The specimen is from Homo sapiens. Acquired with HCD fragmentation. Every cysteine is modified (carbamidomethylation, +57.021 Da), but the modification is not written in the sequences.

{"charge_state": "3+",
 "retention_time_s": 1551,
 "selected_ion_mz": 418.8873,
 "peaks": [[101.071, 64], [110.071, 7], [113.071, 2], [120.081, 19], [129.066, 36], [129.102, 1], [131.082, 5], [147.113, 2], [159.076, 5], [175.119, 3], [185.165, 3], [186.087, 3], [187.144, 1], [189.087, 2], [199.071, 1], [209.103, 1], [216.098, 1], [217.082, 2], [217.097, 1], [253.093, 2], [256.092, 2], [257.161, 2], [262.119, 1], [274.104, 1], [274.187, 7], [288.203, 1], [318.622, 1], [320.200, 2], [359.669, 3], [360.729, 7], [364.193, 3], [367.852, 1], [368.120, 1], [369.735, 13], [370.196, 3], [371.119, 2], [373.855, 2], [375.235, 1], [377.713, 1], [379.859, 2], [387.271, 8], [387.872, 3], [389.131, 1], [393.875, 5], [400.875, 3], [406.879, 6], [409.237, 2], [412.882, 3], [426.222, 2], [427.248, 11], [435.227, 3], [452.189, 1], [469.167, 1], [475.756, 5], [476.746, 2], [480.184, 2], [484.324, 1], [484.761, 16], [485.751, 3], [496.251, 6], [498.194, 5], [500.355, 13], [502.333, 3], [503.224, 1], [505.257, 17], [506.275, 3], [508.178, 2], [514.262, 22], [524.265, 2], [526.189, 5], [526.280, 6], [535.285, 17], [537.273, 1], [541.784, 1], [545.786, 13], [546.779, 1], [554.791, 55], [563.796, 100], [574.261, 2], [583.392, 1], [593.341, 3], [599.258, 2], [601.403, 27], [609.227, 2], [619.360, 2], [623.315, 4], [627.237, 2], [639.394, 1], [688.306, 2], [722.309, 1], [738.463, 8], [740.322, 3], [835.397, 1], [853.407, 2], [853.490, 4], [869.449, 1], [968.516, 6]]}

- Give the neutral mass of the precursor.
  Evaluating 3 × (m/z − 1.00728) gives 1253.640 Da.

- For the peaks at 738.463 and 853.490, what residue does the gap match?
  Observed 115.027, residue mass 115.027, matched to aspartate (D).

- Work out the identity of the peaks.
  274.19 is y2 +RV | 387.27 is y3 +I | 500.36 is y4 +L | 601.40 is y5 +T | 738.46 is y6 +H | 369.74 is y6^2+ | 853.49 is y7 +D | 427.25 is y7^2+ | 968.52 is y8 +D | 484.76 is y8^2+ | 535.29 is y9^2+ +T | 563.80 is y10^2+ +G | 129.07 is b2 +GA | 186.09 is b3 +G | 257.16 is y2-NH3 | 583.39 is y5-H2O | 360.73 is y6-H2O^2+ | 475.76 is y8-H2O^2+ | 526.28 is y9-H2O^2+ | 554.79 is y10-H2O^2+ | 318.62 is b7-H2O^2+ | 101.07 is a2 | 412.88 is precursor-H2O^3+ | 131.08 is int(GT-CO) | 159.08 is int(GT) | 189.09 is int(TD-CO) | 199.07 is int(TD-H2O) | 217.08 is int(TD) | 253.09 is int(DH) | 256.09 is int(GTD-H2O) | 274.10 is int(GTD) | 368.12 is int(DDH) | 389.13 is int(GTDD) | 469.17 is int(TDDH) | 484.32 is int(TLIR) | 110.07 is imm. H

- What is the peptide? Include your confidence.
  GAGTDDHTLIRV
ID confidence: 0.99

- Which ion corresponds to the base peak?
  The peak at m/z 563.796 is y10^2+: the last 10 residues (GTDDHTLIRV), charge 2+.

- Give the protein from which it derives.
  Annexin A5 (ANXA5, P08758), residues 261 to 272.

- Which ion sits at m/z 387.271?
  m/z 387.271 represents y3, namely the last 3 residues (IRV), charge 1+.